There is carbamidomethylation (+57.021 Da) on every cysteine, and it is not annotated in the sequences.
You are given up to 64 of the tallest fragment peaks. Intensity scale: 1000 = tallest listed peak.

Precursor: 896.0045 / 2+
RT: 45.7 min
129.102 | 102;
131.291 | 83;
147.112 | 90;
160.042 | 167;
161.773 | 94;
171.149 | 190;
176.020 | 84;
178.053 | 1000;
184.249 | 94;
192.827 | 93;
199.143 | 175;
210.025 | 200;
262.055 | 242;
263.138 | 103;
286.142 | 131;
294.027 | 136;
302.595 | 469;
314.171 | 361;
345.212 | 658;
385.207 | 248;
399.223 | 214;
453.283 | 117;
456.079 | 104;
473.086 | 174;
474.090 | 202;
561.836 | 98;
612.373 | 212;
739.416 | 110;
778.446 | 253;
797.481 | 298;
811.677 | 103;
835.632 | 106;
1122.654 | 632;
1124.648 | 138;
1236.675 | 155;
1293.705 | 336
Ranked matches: {"VVDALGNPIDGKGPIPTK": "confident"}
Modified residues: none; Chemical formula: C80H135N21O25; Theoretical neutral mass: 1789.9938 Da; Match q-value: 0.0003; Protein's organism: Aspergillus brasiliensis; Order taken from the database: G6-N7, P8-D10, G11-K12, P14-I15, P16-T17
Peak labels: 147.112 is y1 +K | 345.212 is y3 +PT | 612.373 is y6 +GPI | 797.481 is y8 +GK | 1122.654 is y11 +PID | 561.836 is y11²⁺ | 1293.705 is y13 +GN | 739.416 is y15²⁺ +AL | 199.143 is b2 +VV | 314.171 is b3 +D | 385.207 is b4 +A | 1236.675 is b13 | 129.102 is y1-H2O | 171.149 is a2 | 399.223 is int VDAL

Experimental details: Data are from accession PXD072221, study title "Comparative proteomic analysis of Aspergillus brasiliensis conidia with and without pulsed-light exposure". The sample under study is from Aspergillus brasiliensis CBS 101740. Conditions of this sample: strain: CBS 101740; material: conidia; treatment: untreated control; dose: 0 J/cm2. Proteins were proteolysed with trypsin. Acquired on Q Exactive HF.